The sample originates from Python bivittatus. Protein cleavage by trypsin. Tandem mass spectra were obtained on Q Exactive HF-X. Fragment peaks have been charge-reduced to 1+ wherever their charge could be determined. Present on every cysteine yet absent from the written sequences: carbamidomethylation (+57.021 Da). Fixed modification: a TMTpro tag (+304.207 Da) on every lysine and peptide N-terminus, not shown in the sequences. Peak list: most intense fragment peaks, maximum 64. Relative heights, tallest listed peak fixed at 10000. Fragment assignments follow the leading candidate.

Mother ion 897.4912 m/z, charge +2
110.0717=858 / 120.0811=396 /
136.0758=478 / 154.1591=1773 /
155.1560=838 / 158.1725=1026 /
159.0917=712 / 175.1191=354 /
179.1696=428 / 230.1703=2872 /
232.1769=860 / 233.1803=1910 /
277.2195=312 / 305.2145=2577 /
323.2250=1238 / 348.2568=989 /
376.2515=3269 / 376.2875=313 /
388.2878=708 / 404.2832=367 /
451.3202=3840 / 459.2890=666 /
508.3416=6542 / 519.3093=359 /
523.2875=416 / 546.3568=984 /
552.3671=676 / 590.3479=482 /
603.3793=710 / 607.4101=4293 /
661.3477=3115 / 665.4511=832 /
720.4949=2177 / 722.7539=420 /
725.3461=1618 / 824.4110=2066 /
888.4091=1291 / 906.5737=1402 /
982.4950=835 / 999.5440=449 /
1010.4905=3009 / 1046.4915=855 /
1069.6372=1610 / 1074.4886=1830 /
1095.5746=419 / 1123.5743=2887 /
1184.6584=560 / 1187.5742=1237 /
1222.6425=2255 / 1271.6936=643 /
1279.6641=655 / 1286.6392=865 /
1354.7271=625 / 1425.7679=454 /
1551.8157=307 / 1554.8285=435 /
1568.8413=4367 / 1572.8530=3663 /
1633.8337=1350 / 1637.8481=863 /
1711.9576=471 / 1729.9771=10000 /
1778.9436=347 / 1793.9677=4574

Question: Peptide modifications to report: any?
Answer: Yes. Reportable: oxidation on M2.

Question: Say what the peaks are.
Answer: 136.08: immonium Y; 159.09: immonium W; 305.21: whole tag; 348.26: a1; 376.25: b1; 451.32: y1; 459.29: b2-CH4SO; 508.34: y2; 523.29: b2; 607.41: y3; 661.35: b4-CH4SO; 720.49: y4; 725.35: b4; 824.41: b5-CH4SO; 888.41: b5; 906.57: y5; 1010.49: b6-CH4SO; 1046.49: a6; 1069.64: y6; 1074.49: b6; 1123.57: b7-CH4SO; 1184.66: y7; 1187.57: b7; 1222.64: b8-CH4SO; 1271.69: y8; 1279.66: b9-CH4SO; 1286.64: b8; 1354.73: y9-CH4SO; 1793.97: precursor

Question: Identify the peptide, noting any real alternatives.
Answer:
* AM(+15.99)SDYWIVGK, 0.99

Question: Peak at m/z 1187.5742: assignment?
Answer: The ion at m/z 1187.5742 is b7, corresponding to the first 7 residues (AMSDYWI), charge 1+.

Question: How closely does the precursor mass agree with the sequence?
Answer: Since the calculated m/z is 897.4912, the error works out to 0.0 ppm.

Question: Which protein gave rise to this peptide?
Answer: Vacuolar fusion protein CCZ1 homolog (CCZ1, A0A9F5IJR8), residues 394 to 403.